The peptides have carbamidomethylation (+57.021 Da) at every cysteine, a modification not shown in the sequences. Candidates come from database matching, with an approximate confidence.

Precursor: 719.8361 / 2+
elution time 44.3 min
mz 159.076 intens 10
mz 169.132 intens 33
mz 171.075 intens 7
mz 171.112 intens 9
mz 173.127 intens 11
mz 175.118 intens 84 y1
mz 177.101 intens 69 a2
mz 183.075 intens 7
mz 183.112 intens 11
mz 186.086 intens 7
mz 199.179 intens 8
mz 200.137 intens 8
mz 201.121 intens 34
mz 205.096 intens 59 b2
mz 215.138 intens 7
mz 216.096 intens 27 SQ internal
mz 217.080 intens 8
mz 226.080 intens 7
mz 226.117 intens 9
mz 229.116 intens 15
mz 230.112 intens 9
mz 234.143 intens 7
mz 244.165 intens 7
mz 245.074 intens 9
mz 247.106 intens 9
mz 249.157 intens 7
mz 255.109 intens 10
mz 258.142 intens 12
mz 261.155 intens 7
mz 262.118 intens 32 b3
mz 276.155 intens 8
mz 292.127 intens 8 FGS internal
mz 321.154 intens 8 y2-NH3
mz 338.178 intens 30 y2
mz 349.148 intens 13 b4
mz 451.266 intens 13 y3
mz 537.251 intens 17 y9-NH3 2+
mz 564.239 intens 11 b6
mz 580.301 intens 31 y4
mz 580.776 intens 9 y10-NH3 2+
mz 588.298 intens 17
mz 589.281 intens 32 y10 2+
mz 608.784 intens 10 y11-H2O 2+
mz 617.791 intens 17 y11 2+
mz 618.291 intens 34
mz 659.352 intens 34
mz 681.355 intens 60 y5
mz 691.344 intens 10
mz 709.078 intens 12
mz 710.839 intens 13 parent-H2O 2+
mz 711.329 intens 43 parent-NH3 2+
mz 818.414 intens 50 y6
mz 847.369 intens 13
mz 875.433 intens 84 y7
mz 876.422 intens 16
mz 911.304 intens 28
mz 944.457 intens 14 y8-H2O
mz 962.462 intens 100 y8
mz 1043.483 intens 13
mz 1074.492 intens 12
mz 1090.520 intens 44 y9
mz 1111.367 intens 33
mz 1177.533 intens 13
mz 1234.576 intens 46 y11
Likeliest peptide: GFGSQSGHTEIYR
How sure: very high, 99%
Modified residues: none | Formula: C62H91N19O21 | Precursor error: -4.2 ppm | Intensity explained: 64% | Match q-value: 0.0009

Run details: Digestion was done with trypsin. Which instrument? Q Exactive.